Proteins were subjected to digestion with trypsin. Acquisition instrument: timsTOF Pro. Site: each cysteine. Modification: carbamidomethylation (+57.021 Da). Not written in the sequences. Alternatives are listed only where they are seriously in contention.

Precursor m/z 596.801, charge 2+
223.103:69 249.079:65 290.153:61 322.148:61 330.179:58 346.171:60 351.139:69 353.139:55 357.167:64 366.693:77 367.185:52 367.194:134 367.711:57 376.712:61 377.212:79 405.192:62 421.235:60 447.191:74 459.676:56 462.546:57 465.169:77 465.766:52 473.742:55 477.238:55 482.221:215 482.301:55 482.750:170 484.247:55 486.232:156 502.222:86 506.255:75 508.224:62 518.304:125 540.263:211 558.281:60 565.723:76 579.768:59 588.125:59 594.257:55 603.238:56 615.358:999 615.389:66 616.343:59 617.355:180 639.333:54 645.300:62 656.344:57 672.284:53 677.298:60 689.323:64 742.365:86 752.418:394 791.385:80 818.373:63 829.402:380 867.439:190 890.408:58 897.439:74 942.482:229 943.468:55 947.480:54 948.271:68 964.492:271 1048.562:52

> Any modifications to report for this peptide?
No, nothing to report.

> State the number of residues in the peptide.
The peptide has 10 residues.

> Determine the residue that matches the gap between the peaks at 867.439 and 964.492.
Gap: 97.053 | Match: proline (P) | Residue mass: 97.053

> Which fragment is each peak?
y4 = 518.30; y5 = 615.36; y6 = 752.42; y6++ = 376.71; y7 = 867.44; y8 = 964.49; y8++ = 482.75; y9++ = 540.26; y8-H2O++ = 473.74; internal-PDHP = 447.19; internal-DPDH = 465.17

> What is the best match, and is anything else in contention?
1) LDPDHPLMVR: 0.99

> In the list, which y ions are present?
y4, y5, y6, y7, y8 and y9.

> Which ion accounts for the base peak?
The signal at m/z 615.358 is annotated y5: the last 5 residues (PLMVR), charge 1+.

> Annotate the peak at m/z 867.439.
The identity of the m/z 867.439 peak is y7: the last 7 residues (DHPLMVR), charge 1+.

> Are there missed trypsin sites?
None present.